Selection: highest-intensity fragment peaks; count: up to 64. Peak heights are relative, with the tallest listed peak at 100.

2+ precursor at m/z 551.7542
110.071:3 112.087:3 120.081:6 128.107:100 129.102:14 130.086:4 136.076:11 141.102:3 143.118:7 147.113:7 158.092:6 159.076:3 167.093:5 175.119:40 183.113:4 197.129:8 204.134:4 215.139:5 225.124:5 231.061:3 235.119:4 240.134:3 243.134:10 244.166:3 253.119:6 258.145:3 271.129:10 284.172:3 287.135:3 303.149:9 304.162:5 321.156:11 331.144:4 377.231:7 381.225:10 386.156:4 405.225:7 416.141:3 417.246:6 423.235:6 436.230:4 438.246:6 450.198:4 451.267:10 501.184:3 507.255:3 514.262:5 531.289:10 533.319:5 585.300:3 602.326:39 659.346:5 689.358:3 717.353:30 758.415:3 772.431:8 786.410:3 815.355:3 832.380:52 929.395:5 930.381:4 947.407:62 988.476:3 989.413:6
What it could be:
#1 [+42.0106]-IDDDANLER (high)
Molecular formula: C44H71N13O20
Error: +0.0 ppm
Share of listed intensity explained: 65%
Protein match: All-trans-retinol dehydrogenase [NAD(+)] ADH4 (ADH4, P08319)
Residues whose order the peaks leave open: none
Assignments:
* 112.087 = immonium R-NH3
* 128.107 = a1
* 158.092 = y1-NH3
* 175.119 = y1
* 231.061 = internal-DD
* 243.134 = a2
* 253.119 = b2-H2O
* 271.129 = b2
* 287.135 = y2-NH3
* 304.162 = y2
* 386.156 = b3
* 416.141 = internal-DDAN
* 417.246 = y3
* 501.184 = b4
* 514.262 = y4-NH3
* 531.289 = y4
* 585.300 = y5-NH3
* 602.326 = y5
* 717.353 = y6
* 815.355 = y7-NH3
* 832.380 = y7
* 929.395 = y8-H2O
* 930.381 = y8-NH3
* 947.407 = y8

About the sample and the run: The origin of the sample is Homo sapiens. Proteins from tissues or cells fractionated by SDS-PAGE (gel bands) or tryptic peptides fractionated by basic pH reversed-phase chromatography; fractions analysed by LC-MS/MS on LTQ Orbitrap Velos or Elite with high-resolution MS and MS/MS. Sample details: clinical group: histologically normal; time: adult; material: liver; extract: SDS-PAGE gel protein fractionation; method: gel fractionation, LTQ Orbitrap Elite; fraction: 17. Digest: trypsin. Fragmentation technique: HCD.